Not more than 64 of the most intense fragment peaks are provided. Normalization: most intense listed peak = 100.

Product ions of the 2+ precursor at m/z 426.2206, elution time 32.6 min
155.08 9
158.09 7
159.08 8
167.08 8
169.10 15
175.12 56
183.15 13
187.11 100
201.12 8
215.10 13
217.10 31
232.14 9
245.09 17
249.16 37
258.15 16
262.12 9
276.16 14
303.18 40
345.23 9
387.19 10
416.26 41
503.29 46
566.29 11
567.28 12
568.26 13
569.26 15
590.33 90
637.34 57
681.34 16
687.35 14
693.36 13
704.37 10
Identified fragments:
mz,ion
175.12,y1 +R
232.14,y2 +G
303.18,y3 +A
416.26,y4 +I
503.29,y5 +S
590.33,y6 +S
704.37,y7 +N
262.12,b2 +FN
158.09,y1-NH3
687.35,y7-NH3
245.09,b2-NH3
201.12,internal SI
Assignment: FNSSIAGR
Match confidence: 99%
Close rivals: nothing close
Modifications: none
Chemical formula: C36H58N12O12
Bonds covered: 7 of 7
Neutral mass: 850.427 Da
Peptide ends: one end was not made by the enzyme

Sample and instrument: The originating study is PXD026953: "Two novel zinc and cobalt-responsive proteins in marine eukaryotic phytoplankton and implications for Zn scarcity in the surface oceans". Recorded for this sample: organism: Thalassiosira pseudonana; strain: CCMP1335; material: whole cells; treatment: cobalt added (no zinc); time: log phase; medium: EDTA-buffered trace metal seawater medium. The proteins had been digested by trypsin. Acquired on Q Exactive.